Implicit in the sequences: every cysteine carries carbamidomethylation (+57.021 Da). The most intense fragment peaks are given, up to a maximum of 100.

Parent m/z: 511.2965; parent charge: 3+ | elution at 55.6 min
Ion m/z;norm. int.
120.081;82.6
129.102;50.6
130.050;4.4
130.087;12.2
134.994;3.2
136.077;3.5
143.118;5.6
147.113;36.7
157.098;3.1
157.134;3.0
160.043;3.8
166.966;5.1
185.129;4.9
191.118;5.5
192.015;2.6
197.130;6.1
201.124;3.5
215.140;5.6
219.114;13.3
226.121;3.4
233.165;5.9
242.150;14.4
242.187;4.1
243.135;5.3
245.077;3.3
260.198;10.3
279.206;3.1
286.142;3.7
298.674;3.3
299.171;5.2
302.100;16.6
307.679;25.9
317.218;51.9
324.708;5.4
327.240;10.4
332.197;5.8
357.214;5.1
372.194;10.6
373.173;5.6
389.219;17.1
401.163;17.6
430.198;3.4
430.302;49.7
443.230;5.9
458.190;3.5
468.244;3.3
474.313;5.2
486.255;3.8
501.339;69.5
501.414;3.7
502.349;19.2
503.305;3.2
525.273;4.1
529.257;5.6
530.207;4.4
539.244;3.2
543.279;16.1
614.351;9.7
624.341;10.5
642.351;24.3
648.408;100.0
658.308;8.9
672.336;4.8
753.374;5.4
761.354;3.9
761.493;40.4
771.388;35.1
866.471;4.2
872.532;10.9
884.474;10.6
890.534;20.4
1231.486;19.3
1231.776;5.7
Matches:
  LKDEGVELFAIGIK, probability 99%
Calculated mass: 1530.8657 Da
Mass error: +1.3 ppm
Backbone bonds with an ion: 12 of 13
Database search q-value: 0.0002
From protein: Collagen alpha-1(XII) chain (COL12A1, Q99715)
Residues: 1323-1336
Precursor neutral mass: 1530.868 Da
Ion assignments: 120.08 Imm-F, 129.10 y1-H2O, 130.09 y1-NH3, 147.11 y1, 157.10 internal GV, 157.13 internal AI-CO, 185.13 internal AI, 191.12 internal FA-CO, 215.14 internal EL-CO, 219.11 internal FA, 242.15 internal AIG, 242.19 b2, 243.14 internal EL, 245.08 internal DE, 260.20 y2, 286.14 internal EGV, 302.10 internal DEG, 317.22 y3, 324.71 y6++, 332.20 internal LFA, 357.21 b3, 373.17 internal KDE, 389.22 internal FAIG, 430.30 y4, 468.24 b4-H2O, 486.26 b4, 501.34 y5, 525.27 b5-H2O, 543.28 b5, 614.35 a6, 624.34 b6-H2O, 642.35 b6, 648.41 y6, 753.37 b7-H2O, 761.49 y7, 771.39 b7, 866.47 b8-H2O, 872.53 y8-H2O, 884.47 b8, 890.53 y8

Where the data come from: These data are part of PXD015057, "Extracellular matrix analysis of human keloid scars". Source species: Homo sapiens. Sample conditions: material: dermis (de-epithelialized skin); extract: 0.5 M sodium chloride (loosely bound ECM fraction). Protein digestion was performed with trypsin. Note that the instrument was Q Exactive.